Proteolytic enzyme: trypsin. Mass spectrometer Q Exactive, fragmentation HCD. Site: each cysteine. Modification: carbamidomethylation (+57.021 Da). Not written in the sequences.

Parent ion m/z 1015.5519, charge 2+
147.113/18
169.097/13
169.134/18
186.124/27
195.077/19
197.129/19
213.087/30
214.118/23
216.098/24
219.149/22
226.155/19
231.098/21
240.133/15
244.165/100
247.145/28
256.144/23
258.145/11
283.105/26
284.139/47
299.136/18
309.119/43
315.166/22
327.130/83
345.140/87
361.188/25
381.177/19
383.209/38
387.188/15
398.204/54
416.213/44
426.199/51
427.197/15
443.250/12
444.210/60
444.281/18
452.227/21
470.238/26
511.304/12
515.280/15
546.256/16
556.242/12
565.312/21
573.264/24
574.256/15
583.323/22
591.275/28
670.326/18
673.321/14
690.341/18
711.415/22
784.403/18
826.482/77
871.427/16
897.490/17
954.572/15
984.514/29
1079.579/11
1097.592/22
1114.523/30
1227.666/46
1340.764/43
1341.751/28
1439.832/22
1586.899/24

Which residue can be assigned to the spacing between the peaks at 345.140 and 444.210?
Spacing 99.070 -> valine (V), residue mass 99.068.

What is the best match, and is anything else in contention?
  ETNVFVIGSEKPWVSLPK	0.99

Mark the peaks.
147.11: y1+; 186.12: int. NV-CO; 213.09: b2-H2O+; 214.12: int. NV; 216.10: int. TN; 219.15: int. VF-CO; 226.16: y2-H2O+; 231.10: b2+; 240.13: int. EK-H2O; 244.17: y2+; 247.15: int. VF; 256.14: int. PW-CO; 258.15: int. EK; 284.14: int. PW; 315.17: int. TNV; 327.13: b3-H2O+; 345.14: b3+; 361.19: int. NVF; 383.21: int. PWV; 387.19: int. IGSE; 416.21: a4+; 426.20: b4-H2O+; 444.21: b4+; 444.28: y4+; 470.24: int. PWVS; 511.30: int. KPWV; 573.26: b5-H2O+; 574.26: b5-NH3+; 583.32: int. PWVSL; 591.28: b5+; 673.32: b6-NH3+; 690.34: b6+; 711.42: y6-H2O+; 826.48: y7+; 954.57: y8+; 1227.67: y11+; 1340.76: y12+; 1439.83: y13+; 1586.90: y14+

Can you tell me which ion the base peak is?
The signal at m/z 244.165 is annotated y2+: the last 2 residues (PK), charge 1+.